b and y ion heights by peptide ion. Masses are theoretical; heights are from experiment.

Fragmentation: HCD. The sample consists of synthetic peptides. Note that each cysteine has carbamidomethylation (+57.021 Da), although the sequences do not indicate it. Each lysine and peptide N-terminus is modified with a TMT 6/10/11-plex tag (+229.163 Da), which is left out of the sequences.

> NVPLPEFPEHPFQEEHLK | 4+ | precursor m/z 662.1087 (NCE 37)
313.7130	9	y3++
344.2131	19	b1
376.2757	34	y1
378.2343	3	y4++
419.5661	2	y8+++
442.7556	1	y5++
443.2816	100	b2
465.2524	6	y9+++
489.3598	28	y2
506.7849	4	y6++
540.3343	8	b3
540.6175	7	y11+++
580.3191	7	y7++
589.6403	4	y12+++
626.4187	17	y3
628.8455	45	y8++
653.4184	58	b4
665.0054	2	y14+++
695.3718	2	b10++
697.3749	10	y9++
755.4613	5	y4
761.8962	2	y10++
810.4226	20	y11++
879.5137	16	b6
883.9568	4	y12++
948.4781	1	y13++
997.0045	5	y14++
1010.5043	2	b15++
1012.5625	2	y6
1026.5822	4	b7
1159.6309	2	y7
1252.6775	2	b9
1256.6836	10	y8

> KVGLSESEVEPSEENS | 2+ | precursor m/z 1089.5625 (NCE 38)
106.0499	1	y1
220.0928	6	y2
349.1354	2	y3
478.1780	1	y4
587.4281	36	b1
644.8793	100	b8++
662.2628	21	y6
686.4965	14	b2
694.4135	31	b9++
743.5180	10	b3
758.9348	34	b10++
807.4612	3	b11++
850.9772	2	b12++
856.6021	11	b4
943.6341	6	b5
1072.6766	10	b6
1159.7087	7	b7
1288.7513	28	b8
1387.8197	12	b9
1516.8623	13	b10

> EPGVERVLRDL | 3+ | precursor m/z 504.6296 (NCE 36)
132.1019	12	y1
247.1288	8	y2
359.2128	73	b1
386.2454	31	y6++
403.2299	15	y3
449.2532	37	b6++
450.7667	6	y7++
456.2656	4	b2
498.7874	12	b7++
500.3009	6	y8++
513.2870	100	b3
516.3140	29	y4
555.3295	29	b8++
577.3380	92	y10++
612.3555	56	b4
615.3824	29	y5
741.3980	15	b5

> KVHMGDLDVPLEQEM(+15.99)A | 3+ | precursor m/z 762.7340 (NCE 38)
237.0903	9	y2
343.7519	1	b2++
366.1329	1	y3
412.2813	8	b3++
477.8016	5	b4++
506.3123	2	b5++
563.8258	24	b6++
587.4281	4	b1
620.3679	5	b7++
677.8813	100	b8++
686.4965	2	b2
727.4155	30	b9++
775.9419	5	b10++
823.5554	2	b3
832.4839	3	b11++
897.0052	1	b12++
1126.6443	2	b6
1354.7554	5	b8
1453.8237	1	b9